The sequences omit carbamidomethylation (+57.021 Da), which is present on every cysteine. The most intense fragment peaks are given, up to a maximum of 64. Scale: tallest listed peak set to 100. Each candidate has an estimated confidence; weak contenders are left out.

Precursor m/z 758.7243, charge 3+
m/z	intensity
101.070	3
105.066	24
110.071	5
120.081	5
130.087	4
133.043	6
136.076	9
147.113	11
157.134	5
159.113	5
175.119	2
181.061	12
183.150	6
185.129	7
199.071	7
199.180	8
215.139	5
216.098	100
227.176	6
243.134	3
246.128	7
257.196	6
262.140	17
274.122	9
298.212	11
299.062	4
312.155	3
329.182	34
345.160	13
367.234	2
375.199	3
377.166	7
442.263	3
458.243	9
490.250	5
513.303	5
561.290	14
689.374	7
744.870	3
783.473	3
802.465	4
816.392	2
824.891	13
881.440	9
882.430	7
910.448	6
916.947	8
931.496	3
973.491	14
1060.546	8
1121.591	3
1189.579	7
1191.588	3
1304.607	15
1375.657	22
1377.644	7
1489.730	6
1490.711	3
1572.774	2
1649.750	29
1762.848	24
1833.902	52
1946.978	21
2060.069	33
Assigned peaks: [(147.11, "y1"), (262.14, "y2"), (377.17, "y3"), (490.25, "y4"), (561.29, "y5"), (689.37, "y6"), (802.47, "y7"), (931.50, "y8"), (1060.55, "y9"), (1189.58, "y10"), (1304.61, "y11"), (1375.66, "y12"), (744.87, "y13^2"), (824.89, "y14^2"), (881.44, "y15^2"), (916.95, "y16^2"), (973.49, "y17^2"), (216.10, "b2"), (329.18, "b3"), (442.26, "b4"), (513.30, "b5"), (130.09, "y1-17"), (199.07, "b2-17"), (312.16, "b3-17"), (157.13, "int IA-28"), (185.13, "int IA"), (199.18, "int II-28"), (215.14, "int EL-28"), (227.18, "int II"), (243.13, "int EL"), (246.13, "int LC-28"), (274.12, "int LC"), (298.21, "int IIA"), (345.16, "int ALC"), (458.24, "int IALC"), (101.07, "Q immonium"), (133.04, "C(cam) immonium")]
ID: SQIIALCLADEEELKALDDK [confident, 99%]
Modifications: only the fixed ones; Mass error: +2.2 ppm; Matched intensity: 59%; From protein: Pyruvate dehydrogenase E1 component subunit alpha (Pdha2, Q9W4H4); Organism: Drosophila melanogaster; Observed mass: 2273.151 Da

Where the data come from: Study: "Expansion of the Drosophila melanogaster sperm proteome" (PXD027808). Derived from Drosophila melanogaster. Conditions of this sample: strain: w1118; material: sperm from seminal vesicles; time: 7 days old; medium: cornmeal medium. The sample was digested using trypsin. The peptides were measured on Q Exactive.